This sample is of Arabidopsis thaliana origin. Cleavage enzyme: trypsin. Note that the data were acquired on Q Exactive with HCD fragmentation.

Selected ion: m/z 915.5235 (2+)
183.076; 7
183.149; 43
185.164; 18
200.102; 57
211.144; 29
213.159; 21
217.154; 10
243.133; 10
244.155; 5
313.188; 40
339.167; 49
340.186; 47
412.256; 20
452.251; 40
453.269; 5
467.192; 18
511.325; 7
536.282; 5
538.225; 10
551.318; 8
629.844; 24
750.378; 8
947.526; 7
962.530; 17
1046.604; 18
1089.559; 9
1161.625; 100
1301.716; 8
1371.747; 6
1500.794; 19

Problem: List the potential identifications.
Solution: AQLVVIAHDVDPIELVV (confidence 99%)

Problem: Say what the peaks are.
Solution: 1161.63 is b11 | 200.10 is b2 | 340.19 is int(PIE) | 183.15 is int(PI-CO) | 313.19 is b3 | 211.14 is int(PI) | 629.84 is b12 2+ | 213.16 is int(LV) | 412.26 is b4 | 1500.79 is b14 | 467.19 is int(HDVD) | 1046.60 is b10 | 185.16 is int(LV-CO) | 217.15 is y2 | 243.13 is int(IE) | 1301.72 is y12-H2O | 183.08 is b2-NH3 | 947.53 is b9 | 511.33 is b5 | 1371.75 is b13 | 453.27 is int(PIEL)

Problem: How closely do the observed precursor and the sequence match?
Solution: From the calculated m/z, 915.5222, an error of +1.4 ppm follows.

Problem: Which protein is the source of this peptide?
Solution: Large ribosomal subunit protein eL8z (RPL7AA, P49692), residues 143 to 159 (shared; other genes: 4).

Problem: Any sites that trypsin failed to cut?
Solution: No missed sites.

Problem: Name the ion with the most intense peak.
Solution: m/z 1161.625 is labelled b11, which refers to the first 11 residues (AQLVVIAHDVD), charge 1+.